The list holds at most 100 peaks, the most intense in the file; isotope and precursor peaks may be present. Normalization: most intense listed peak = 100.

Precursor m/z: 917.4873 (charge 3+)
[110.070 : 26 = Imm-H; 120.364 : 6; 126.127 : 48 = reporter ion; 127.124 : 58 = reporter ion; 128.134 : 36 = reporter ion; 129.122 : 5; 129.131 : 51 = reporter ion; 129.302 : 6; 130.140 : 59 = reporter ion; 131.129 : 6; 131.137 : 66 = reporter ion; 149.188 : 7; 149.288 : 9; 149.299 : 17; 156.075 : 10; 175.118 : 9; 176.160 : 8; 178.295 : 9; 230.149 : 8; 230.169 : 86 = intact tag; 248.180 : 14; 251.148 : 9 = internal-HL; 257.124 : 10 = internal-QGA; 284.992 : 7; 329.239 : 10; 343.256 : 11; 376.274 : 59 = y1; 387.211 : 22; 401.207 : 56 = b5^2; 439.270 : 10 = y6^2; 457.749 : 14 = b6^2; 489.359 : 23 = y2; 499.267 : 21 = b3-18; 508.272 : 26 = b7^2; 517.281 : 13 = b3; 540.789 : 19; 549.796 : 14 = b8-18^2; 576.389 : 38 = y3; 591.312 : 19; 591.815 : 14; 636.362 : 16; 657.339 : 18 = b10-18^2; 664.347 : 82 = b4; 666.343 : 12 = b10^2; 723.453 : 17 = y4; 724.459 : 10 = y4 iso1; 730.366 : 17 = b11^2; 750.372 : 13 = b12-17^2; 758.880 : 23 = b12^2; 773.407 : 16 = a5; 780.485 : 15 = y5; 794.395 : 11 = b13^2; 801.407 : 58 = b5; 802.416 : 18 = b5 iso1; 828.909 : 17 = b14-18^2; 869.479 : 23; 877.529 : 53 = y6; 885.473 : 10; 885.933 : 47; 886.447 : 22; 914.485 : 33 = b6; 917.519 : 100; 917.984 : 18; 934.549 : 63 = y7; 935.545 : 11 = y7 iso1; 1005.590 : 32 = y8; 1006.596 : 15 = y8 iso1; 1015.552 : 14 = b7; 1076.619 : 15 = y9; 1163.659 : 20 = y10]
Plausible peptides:
1. (+229.16)-ETGFHLTTTNQGASAAGPGFSLK(+229.16) | firm
PTMs: a TMT 6/10/11-plex tag on the N-terminus and a TMT 6/10/11-plex tag on K23
Calculated mass: 2749.4441 Da
Mass error: -1.5 ppm
Share of listed intensity explained: 74%
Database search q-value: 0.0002
Measured neutral mass: 2749.440 Da
Residues whose order the peaks leave open: E1-G3, T8-N10

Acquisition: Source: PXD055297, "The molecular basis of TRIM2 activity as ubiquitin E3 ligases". The study covers Homo sapiens and Mus musculus. Recorded for this sample: method: TMT isobaric labelling, high pH reversed-phase fractionation, nanoLC-MS/MS DDA; fraction: fraction 3. Enzyme: trypsin. Fragmentation by HCD.